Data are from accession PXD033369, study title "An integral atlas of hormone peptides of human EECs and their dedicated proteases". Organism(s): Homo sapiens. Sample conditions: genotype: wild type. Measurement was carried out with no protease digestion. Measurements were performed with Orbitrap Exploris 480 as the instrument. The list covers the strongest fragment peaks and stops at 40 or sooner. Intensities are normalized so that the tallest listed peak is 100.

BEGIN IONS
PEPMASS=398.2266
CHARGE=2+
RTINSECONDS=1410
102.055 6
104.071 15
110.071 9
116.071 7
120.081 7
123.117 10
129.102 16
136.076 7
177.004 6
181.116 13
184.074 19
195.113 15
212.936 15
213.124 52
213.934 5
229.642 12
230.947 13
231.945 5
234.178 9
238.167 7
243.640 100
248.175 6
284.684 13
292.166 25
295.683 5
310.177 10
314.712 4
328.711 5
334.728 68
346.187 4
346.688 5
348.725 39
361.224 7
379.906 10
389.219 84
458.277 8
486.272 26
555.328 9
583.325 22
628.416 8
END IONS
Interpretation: PPPPPPPP
Match probability: 99%
Molecular formula: C40H58N8O9
Share of listed intensity explained: 38%
Precursor neutral mass: 794.439 Da
Residues the ladder does not order: none
What each peak is:
y1	116.071
b2	195.113
y2	213.124
b3	292.166
y3	310.177
a4	361.224
b4	389.219
a5	458.277
b5	486.272
a6	555.328
b6	583.325